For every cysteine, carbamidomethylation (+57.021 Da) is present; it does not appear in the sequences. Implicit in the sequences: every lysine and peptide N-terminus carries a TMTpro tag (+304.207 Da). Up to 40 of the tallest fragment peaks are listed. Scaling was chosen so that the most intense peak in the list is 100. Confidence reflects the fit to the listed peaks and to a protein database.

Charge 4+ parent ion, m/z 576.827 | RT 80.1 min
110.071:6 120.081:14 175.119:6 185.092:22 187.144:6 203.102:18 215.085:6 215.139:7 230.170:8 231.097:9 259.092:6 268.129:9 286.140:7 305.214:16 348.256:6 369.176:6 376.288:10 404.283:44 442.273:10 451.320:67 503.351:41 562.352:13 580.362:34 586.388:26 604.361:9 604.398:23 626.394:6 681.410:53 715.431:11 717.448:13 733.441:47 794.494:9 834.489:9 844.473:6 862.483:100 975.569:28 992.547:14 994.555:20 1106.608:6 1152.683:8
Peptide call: VVTEEIMTTTTITEK
Assignment confidence: very high, 99%
Mods: only the fixed ones
Elemental formula: C88[13C]14H176N18[15N]4O34S
Calculated monoisotopic mass: 2303.2791 Da
Bond coverage: 11 of 14
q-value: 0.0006
Precursor neutral mass: 2303.279 Da
Residues the ladder does not order: none
Marked peaks:
110.071 6 n/a
120.081 14 n/a
175.119 6 n/a
185.092 22 int. TT-H2O
187.144 6 int. TI-CO
203.102 18 int. TT
215.085 6 n/a
215.139 7 int. TI
230.170 8 n/a
231.097 9 int. TE
259.092 6 int. EE
268.129 9 n/a
286.140 7 n/a
305.214 16 tag ion
348.256 6 n/a
369.176 6 n/a
376.288 10 a1
404.283 44 b1
442.273 10 n/a
451.320 67 y1
503.351 41 b2
562.352 13 y2-H2O
580.362 34 y2
586.388 26 b3-H2O
604.361 9 n/a
604.398 23 b3
626.394 6 n/a
681.410 53 y3
715.431 11 b4-H2O
717.448 13 n/a
733.441 47 b4
794.494 9 y4
834.489 9 a5
844.473 6 b5-H2O
862.483 100 b5
975.569 28 b6
992.547 14 n/a
994.555 20 n/a
1106.608 6 b7
1152.683 8 n/a

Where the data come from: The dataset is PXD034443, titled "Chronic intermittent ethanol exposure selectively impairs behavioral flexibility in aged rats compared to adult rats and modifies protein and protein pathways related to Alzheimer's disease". The origin of the sample is Rattus norvegicus. Sample details: material: hippocampus; time: aged (70 weeks old at start); tmt mix: ethanol gavage and water gavage rats; fraction: 24. Proteolysis: trypsin. Analysis was carried out on Q Exactive HF.